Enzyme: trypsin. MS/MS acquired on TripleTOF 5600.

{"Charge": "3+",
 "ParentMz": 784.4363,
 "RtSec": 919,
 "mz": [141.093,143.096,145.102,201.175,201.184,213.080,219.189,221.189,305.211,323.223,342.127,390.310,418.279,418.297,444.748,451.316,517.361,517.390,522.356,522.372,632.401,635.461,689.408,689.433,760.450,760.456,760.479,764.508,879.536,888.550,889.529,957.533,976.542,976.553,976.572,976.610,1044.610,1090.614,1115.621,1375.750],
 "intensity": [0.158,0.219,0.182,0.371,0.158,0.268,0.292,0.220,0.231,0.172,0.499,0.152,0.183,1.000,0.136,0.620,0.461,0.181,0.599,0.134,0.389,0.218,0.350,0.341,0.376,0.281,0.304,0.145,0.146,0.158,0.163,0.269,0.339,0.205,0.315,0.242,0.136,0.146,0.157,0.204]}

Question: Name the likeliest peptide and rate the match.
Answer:
1. [iTRAQ8plex]-IVDGAQSSAAGNPDEIAK[iTRAQ8plex] - 0.99

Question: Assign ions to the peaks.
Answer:
451.316: y1
522.356: y2
976.553: y6
1090.614: y7
418.297: b1
517.361: b2
632.401: b3
689.408: b4
760.450: b5
957.533: b7-H2O
1115.621: b9-H2O
342.127: int PDE
305.211: tag ion

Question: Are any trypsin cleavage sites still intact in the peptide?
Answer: Missed sites: 0.

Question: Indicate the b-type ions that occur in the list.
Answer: b1, b2, b3, b4 and b5.

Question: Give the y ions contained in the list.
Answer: y1, y2, y6 and y7.